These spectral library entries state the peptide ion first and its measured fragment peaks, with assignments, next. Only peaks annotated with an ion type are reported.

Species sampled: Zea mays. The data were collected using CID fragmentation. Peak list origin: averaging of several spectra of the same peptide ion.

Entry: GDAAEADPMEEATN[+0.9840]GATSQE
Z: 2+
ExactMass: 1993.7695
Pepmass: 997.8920
Mz: [630.227,808.320,879.357,707.272,515.203,464.190,989.372,1008.396,987.359,858.317,363.143,1116.401,1365.532,444.164,1187.431,276.114,1137.436]
rel: [100,50,37,36,34,32,26,24,23,23,21,21,19,17,16,14,12]
annotation: ["b7","y8","y9","y7","b6","y4","p-NH3^2","y10","b10","b9","y3","b11","y13","b5","b12","y2","y11"]
Chance of being right: 99%

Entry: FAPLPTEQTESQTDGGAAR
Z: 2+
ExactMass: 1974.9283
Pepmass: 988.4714
Mz: [774.347,879.414,431.233,316.162,1547.687,862.398,310.140,1092.489,429.248,219.111,401.250,328.145,647.305,456.211,765.837,546.255,1221.542,1220.537,1349.578,830.890,648.297,979.457,915.432,758.339,870.910,914.930,1530.669,526.303]
rel: [100,83,78,53,35,22,20,20,19,18,17,14,13,12,12,11,10,9,9,8,8,8,8,6,6,6,5,5]
annotation: ["y15^2","y17^2","y5","b3","y15","y9","int. PTE-H2O","y11","b4","b2","a4","int. PTE","y7","int. PTEQ","y15-NH3^2","y6","y12 M+1","y12","y13","y16^2","y7 M+1","p-H2O^2","y18^2 M+1","y8-NH3","y17-NH3^2","y18^2","y15-NH3","b5"]
Chance of being right: 99%

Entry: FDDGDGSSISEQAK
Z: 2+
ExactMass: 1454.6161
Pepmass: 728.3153
Mz: [906.441,562.273,762.388,719.299,849.420,550.169,1193.512,1078.486,675.358,1021.467,378.121,694.221,263.098,235.103,597.258,763.241,475.241,676.209,1308.538,876.321,607.188,346.202,894.333,435.145,589.180,781.252,532.160,403.103,654.770,588.251,866.342]
rel: [100,98,86,52,49,48,44,42,40,36,30,22,19,18,17,17,17,16,16,16,14,13,13,13,12,12,11,10,10,9,8]
annotation: ["y9","y5","y7","p-H2O^2","y8","b5","y12","y11","y6","y10","b3","b7","b2","a2","y12^2","b8-H2O","y4","b7-H2O","y13","b9-H2O","b6","y3","b9","b4","b6-H2O","b8","b5-H2O","int. DDGD","y13^2","y12-H2O^2","a9"]
Chance of being right: 99%

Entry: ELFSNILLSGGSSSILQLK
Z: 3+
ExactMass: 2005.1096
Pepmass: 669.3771
Mz: [704.350,1076.581,701.448,788.478,686.341,817.439,989.555,932.532,573.262,501.330,591.268,875.507,800.417,799.420,574.251,614.411,676.355,876.523,370.238,372.185,459.209,1058.574,477.222,684.423,972.532,349.145,1189.666,215.134,1171.658,615.423]
rel: [100,87,71,62,57,51,50,43,42,38,36,35,32,24,22,21,18,17,17,17,15,15,15,14,12,11,11,9,8,5]
annotation: ["b6","y11","y6","y7","b6-H2O","b7","y10","y9","b5-H2O","y4","b5","y8","b7-NH3","b7-H2O","b5-NH3","y5","a6","y8 M+1","y3-H2O","b3-H2O","b4-H2O","y11-H2O","b4","y6-NH3","y10-NH3","int. FSN","y12","a2","y12-H2O","y5 M+1"]
Chance of being right: 99%